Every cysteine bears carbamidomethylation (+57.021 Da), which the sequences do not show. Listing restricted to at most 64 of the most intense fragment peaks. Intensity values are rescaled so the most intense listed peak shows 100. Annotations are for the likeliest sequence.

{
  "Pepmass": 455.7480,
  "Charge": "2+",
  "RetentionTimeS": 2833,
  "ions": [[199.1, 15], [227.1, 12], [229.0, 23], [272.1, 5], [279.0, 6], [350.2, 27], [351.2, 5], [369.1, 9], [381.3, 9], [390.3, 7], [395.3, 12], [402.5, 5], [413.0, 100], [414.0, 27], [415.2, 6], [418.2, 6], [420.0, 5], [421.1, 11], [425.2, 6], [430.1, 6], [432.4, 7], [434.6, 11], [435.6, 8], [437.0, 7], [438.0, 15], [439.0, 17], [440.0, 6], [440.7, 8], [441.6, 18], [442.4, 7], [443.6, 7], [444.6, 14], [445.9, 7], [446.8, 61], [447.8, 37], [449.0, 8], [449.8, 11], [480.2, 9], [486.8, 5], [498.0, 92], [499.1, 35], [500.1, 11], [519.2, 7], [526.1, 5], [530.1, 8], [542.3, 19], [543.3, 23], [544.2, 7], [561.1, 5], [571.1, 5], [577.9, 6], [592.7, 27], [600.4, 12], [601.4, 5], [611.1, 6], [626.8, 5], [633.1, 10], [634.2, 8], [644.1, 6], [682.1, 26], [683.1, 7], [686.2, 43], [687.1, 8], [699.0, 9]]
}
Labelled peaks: 229.0: y2, 413.0: y4, 542.3: y5, 369.1: b4, 498.0: b5, 682.1: b7, 480.2: b5-H2O, 446.8: parent-H2O++, 414.0: y4 isotope, 499.1: b5 isotope, 683.1: b7 isotope
ID: IGPTEPSPL
Probability correct: 0.35

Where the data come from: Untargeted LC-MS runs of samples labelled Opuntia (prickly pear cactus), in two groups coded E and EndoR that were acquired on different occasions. The proteins were cleaved with trypsin. These are CID spectra. Fragments were measured at unit resolution, so match them within 0.5 m/z.